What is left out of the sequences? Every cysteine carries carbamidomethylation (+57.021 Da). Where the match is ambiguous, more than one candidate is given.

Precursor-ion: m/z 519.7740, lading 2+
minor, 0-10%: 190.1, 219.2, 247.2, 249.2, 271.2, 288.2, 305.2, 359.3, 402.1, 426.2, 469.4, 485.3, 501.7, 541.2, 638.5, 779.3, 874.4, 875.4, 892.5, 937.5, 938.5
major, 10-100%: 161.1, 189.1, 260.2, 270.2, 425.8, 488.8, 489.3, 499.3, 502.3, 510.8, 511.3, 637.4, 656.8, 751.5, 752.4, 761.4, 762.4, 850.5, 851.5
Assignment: TSVNDYVIK (0.99)
Modifications: none
Formula: C46H75N11O16
Bonds covered: 7 of 8
Species: Prymnesium parvum
Peak assignments: 359.3 (y3), 637.4 (y5), 751.5 (y6), 850.5 (y7), 425.8 (y7^2+), 937.5 (y8), 469.4 (y8^2+), 189.1 (b2), 288.2 (b3), 402.1 (b4), 779.3 (b7), 892.5 (b8), 270.2 (b3-18), 499.3 (b5-18), 761.4 (b7-18), 762.4 (b7-17), 874.4 (b8-18), 875.4 (b8-17), 161.1 (a2), 489.3 (a5), 260.2 (y2 or a3), 510.8 (precursor-18^2+), 638.5 (y5 M+1), 752.4 (y6 M+1), 851.5 (y7 M+1), 938.5 (y8 M+1)

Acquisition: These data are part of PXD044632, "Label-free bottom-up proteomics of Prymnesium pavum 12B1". Derived from Prymnesium parvum. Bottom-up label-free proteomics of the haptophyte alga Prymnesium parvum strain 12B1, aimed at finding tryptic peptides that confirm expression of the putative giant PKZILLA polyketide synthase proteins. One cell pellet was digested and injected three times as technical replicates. Experimental condition: strain: 12B1; material: lyophilized cell pellet; extract: tryptic peptides (urea/SDS lysate). Protease: trypsin. Fragmentation was carried out by CID, with Orbitrap Fusion as the instrument. Fragment masses are of low resolution, good to about 0.5 m/z.